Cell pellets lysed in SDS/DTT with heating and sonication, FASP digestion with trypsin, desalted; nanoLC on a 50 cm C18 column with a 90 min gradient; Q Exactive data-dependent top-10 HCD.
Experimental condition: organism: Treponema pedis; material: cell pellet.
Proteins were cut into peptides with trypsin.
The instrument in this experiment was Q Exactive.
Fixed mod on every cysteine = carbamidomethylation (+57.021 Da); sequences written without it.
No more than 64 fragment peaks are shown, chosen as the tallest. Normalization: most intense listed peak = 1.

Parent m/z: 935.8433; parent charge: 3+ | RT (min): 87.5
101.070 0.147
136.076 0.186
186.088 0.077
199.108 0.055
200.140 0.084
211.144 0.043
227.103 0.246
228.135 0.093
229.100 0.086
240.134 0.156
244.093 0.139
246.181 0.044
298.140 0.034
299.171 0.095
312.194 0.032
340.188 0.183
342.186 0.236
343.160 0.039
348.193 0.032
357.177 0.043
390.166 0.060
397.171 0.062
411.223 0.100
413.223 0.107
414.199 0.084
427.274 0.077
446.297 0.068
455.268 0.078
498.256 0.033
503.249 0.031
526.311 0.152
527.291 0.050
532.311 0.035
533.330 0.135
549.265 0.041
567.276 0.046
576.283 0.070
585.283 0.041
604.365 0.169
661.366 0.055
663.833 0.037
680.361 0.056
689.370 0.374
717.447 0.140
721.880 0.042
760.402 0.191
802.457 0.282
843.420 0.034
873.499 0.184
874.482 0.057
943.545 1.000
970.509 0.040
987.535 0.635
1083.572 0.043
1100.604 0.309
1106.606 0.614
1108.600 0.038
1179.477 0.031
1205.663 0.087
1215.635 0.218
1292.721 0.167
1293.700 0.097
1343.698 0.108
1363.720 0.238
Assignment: LPMIAYLANLDQVASVYPEIASSIVK - 99%
Modified residues: none
Elemental formula: C129H209N29O38S
Monoisotopic mass: 2804.5034 Da
Cleavages seen: 21 of 25
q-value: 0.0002
From protein: Serine hydroxymethyltransferase (glyA, S6A353)
Observed mass: 2804.508 Da
Stretches of unproven order: L1-P2, P18-E19, S23-I24, V25-K26
Matched peaks:
101.070 0.147 "imm Q"
136.076 0.186 "imm Y"
186.088 0.077 "internal-AN"
199.108 0.055 "internal-PE-CO"
200.140 0.084 "internal-NL-CO"
211.144 0.043 "b2"
227.103 0.246 "internal-PE"
228.135 0.093 "internal-NL"
229.100 0.086 "internal-PM"
240.134 0.156 "?"
244.093 0.139 "internal-DQ"
246.181 0.044 "y2"
298.140 0.034 "?"
299.171 0.095 "internal-LAN"
312.194 0.032 "?"
340.188 0.183 "internal-PEI"
342.186 0.236 "b3"
343.160 0.039 "internal-NLD"
348.193 0.032 "internal-IAY"
357.177 0.043 "internal-LDQ"
390.166 0.060 "internal-YPE"
397.171 0.062 "?"
411.223 0.100 "internal-PEIA"
413.223 0.107 "internal-PMIA"
414.199 0.084 "internal-ANLD"
427.274 0.077 "a4"
446.297 0.068 "y4"
455.268 0.078 "b4"
498.256 0.033 "internal-PEIAS"
503.249 0.031 "internal-YPEI"
526.311 0.152 "b5"
527.291 0.050 "?"
532.311 0.035 "?"
533.330 0.135 "y5"
549.265 0.041 "?"
567.276 0.046 "?"
576.283 0.070 "internal-PMIAY"
585.283 0.041 "internal-PEIASS"
604.365 0.169 "y6"
661.366 0.055 "?"
663.833 0.037 "?"
680.361 0.056 "?"
689.370 0.374 "b6"
717.447 0.140 "y7"
721.880 0.042 "?"
760.402 0.191 "?"
802.457 0.282 "b7"
843.420 0.034 "?"
873.499 0.184 "b8"
874.482 0.057 "?"
943.545 1.000 "y9"
970.509 0.040 "b9-NH3"
987.535 0.635 "b9"
1083.572 0.043 "b10-NH3"
1100.604 0.309 "b10"
1106.606 0.614 "y10"
1108.600 0.038 "?"
1179.477 0.031 "?"
1205.663 0.087 "y11"
1215.635 0.218 "b11"
1292.721 0.167 "y12"
1293.700 0.097 "?"
1343.698 0.108 "b12"
1363.720 0.238 "y13"